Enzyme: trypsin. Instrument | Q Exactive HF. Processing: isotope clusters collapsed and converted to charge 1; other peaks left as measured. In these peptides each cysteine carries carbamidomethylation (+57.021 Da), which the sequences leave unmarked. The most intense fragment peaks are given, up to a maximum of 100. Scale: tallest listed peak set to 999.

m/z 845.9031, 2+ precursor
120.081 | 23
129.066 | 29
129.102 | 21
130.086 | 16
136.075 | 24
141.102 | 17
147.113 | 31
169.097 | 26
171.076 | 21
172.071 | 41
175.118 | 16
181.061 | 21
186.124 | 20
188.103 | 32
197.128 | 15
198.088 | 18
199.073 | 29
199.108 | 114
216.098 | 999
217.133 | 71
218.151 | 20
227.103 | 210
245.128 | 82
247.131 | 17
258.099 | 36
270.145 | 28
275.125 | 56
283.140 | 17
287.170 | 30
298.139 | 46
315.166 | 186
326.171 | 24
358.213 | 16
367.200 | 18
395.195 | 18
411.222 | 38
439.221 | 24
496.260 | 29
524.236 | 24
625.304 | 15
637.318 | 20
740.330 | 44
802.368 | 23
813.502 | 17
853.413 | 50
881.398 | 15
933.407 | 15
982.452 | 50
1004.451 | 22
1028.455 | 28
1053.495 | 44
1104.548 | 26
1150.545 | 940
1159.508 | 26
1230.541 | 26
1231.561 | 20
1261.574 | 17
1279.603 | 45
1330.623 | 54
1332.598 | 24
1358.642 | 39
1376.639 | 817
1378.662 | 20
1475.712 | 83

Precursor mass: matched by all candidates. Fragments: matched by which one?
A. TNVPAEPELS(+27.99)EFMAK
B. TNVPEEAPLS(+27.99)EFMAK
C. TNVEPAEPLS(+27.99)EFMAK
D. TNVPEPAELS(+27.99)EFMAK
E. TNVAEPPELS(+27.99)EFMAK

Which one? D, TNVPEPAELS(+27.99)EFMAK. Matched fragment ions of the b and y series: 12 for A, 12 for B, 11 for C, 14 for D and 11 for E.

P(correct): 0.90
Assignments:
147.11	y1
218.15	y2
496.26	y4
625.30	y5
740.33	y6
853.41	y7
982.45	y8
1053.50	y9
1150.55	y10
1279.60	y11
1376.64	y12
1475.71	y13
216.10	b2
315.17	b3
129.10	y1-H2O
130.09	y1-NH3
1261.57	y11-H2O
1358.64	y12-H2O
198.09	b2-H2O
199.07	b2-NH3
298.14	b3-NH3
395.20	b4-NH3
524.24	b5-NH3
188.10	a2
287.17	a3
141.10	internal PA-CO
169.10	internal PA
197.13	internal VP
199.11	internal PE-CO
227.10	internal PE
326.17	internal VPE
411.22	internal PAEL
637.32	internal PEPAEL
120.08	imm. F